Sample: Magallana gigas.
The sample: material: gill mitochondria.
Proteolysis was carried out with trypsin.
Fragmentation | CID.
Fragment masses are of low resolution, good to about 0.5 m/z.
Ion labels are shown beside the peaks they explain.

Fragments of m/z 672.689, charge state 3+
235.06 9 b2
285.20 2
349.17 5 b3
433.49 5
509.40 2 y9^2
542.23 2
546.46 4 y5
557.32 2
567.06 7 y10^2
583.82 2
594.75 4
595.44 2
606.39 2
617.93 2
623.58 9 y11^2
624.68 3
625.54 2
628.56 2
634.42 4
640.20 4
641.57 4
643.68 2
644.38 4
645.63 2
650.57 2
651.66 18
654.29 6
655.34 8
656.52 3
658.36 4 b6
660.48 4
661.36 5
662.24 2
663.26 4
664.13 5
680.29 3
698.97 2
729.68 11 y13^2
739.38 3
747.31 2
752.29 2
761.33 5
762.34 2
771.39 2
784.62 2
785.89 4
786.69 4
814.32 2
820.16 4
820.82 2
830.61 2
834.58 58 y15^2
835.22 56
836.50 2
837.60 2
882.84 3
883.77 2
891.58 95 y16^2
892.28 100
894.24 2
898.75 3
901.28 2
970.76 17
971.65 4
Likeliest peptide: SM(+15.99)NPLVLIDEVDKIGSNR [99%]
PTMs: oxidation on M2
Chemical formula: C85H146N24O30S
Theoretical neutral mass: 2015.0357 Da
Cleavages seen: 8 of 17
Measured neutral mass: 2015.045 Da
Stretches of unproven order: S1-M2, P4-L5, E10-K13, I14-R18